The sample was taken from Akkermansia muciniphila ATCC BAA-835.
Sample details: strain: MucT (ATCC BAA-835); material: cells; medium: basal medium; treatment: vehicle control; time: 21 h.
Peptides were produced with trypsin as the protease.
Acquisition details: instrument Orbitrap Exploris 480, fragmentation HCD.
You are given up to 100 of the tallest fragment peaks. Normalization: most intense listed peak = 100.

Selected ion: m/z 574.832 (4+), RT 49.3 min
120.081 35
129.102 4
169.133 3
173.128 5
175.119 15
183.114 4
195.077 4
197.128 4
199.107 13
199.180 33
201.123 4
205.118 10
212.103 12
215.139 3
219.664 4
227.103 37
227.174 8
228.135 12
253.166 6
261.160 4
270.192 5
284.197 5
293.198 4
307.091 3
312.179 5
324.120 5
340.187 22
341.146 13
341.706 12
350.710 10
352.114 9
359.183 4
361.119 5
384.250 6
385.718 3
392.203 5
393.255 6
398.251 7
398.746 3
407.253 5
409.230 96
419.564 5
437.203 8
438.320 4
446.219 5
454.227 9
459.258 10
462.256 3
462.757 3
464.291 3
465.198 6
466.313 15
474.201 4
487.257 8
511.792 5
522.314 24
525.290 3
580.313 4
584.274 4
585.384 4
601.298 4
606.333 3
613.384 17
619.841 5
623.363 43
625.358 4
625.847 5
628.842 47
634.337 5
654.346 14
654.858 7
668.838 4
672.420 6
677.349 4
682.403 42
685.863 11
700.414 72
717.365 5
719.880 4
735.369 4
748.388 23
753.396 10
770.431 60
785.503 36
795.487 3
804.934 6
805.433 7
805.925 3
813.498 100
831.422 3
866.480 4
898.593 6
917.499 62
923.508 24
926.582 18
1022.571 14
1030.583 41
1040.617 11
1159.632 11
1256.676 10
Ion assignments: y1 (175.12), y2 (312.18), y3 (409.23), y3²⁺ (205.12), y4 (522.31), y5 (623.36), y6 (770.43), y6²⁺ (385.72), y7 (917.50), y8 (1030.58), y9 (1159.63), y9²⁺ (580.31), y10 (1256.68), y10²⁺ (628.84), y10³⁺ (419.56), y11²⁺ (685.86), b2 (270.19), b4 (466.31), b5 (613.38), b6 (700.41), b6²⁺ (350.71), b7 (813.50), b7²⁺ (407.25), b8 (926.58), b9 (1040.62), y3-NH3 (392.20), y5-NH3 (606.33), y10-H2O²⁺ (619.84), y11-NH3²⁺ (677.35), b2-NH3 (253.17), b6-H2O (682.40), b6-H2O²⁺ (341.71), b7-H2O (795.49), b7-H2O²⁺ (398.25), a4 (438.32), a5 (585.38), a6 (672.42), a7 (785.50), a8 (898.59), int(PV-CO) (169.13), int(SI-CO) (173.13), int(SI-H2O) (183.11), int(PV) (197.13), int(PE-CO) (199.11), int(II-CO) (199.18), int(SI) (201.12), int(NP) (212.10), int(TL) (215.14), int(PE) (227.10), int(II) (227.17), int(IN) (228.14), int(LF) (261.16), int(PEL) (340.19), int(NPE) (341.15), int(INPE) (454.23), int(FTLP) (459.26), int(PELF) (487.26), int(PELFFT) (735.37), imm. F (120.08)
Shortlist:
1) LRPVFSIINPELFFTLPHR (prob. 0.99)
Modified residues: none; Formula: C111H170N28O25; Explained intensity: 81%; Backbone bonds with an ion: 16 of 18; Protein match: Iron-containing alcohol dehydrogenase (Amuc_1566, B2ULK0); Position in protein: 169-187; Precursor neutral mass: 2295.299 Da; Stretches of unproven order: L1-R2, P3-V4